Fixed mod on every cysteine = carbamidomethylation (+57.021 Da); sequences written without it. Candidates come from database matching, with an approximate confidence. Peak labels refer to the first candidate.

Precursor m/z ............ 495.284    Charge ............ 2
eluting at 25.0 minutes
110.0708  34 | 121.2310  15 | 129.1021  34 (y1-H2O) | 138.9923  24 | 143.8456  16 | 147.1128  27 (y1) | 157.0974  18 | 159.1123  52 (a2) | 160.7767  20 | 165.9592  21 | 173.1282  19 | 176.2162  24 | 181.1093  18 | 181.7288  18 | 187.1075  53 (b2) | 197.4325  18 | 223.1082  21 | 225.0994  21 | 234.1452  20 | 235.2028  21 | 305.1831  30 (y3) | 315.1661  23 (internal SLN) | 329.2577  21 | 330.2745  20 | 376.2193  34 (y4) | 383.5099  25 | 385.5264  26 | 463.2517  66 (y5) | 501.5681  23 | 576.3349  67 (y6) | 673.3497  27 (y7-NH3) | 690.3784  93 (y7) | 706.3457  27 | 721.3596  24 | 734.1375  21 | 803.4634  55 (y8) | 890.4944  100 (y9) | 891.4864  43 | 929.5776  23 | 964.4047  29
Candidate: VSLNLSAGTK
Estimated confidence: 0.99
Close rivals: -
Matched intensity: 52%
Protein: VWFA domain-containing protein (Fjoh_2058, A5FI82)
Organism: Flavobacterium johnsoniae

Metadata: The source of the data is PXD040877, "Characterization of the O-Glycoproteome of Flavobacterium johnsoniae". Species: Flavobacterium johnsoniae UW101. Protease: trypsin. These spectra were measured on Orbitrap Fusion Lumos.